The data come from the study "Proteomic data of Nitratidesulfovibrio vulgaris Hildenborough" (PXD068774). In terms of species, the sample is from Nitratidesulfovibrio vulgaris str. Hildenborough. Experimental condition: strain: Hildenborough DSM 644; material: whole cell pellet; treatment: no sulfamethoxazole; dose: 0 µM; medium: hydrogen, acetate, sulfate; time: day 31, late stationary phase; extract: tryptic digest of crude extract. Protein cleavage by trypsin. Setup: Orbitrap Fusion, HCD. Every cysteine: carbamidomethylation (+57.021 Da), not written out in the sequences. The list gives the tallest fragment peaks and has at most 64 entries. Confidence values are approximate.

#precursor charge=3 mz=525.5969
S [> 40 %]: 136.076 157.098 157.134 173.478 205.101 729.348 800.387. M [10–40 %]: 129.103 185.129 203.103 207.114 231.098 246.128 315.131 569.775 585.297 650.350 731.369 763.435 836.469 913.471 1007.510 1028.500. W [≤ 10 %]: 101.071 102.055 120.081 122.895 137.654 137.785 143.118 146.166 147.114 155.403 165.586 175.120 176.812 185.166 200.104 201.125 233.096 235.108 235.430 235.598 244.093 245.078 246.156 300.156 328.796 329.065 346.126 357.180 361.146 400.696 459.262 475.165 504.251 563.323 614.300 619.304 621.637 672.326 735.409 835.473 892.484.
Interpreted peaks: 101.071 -> imm Q; 136.076 -> imm Y; 157.134 -> a2; 175.120 -> y1; 185.129 -> b2; 246.156 -> y2; 300.156 -> internal-DIA; 315.131 -> internal-AQD; 357.180 -> internal-QDI; 400.696 -> y8++; 569.775 -> y11-H2O++; 585.297 -> y5; 614.300 -> y12++; 672.326 -> y6; 729.348 -> y7; 800.387 -> y8; 913.471 -> y9; 1028.500 -> y10
Sequence: ALYAQDIAGSMAHAR 0.99
Modified residues: none
Intensity explained: 41%
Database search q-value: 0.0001
Protein match: Argininosuccinate lyase (argH, Q72D36)
Residues the ladder does not order: A1-L2, A4-Q5, M11-H13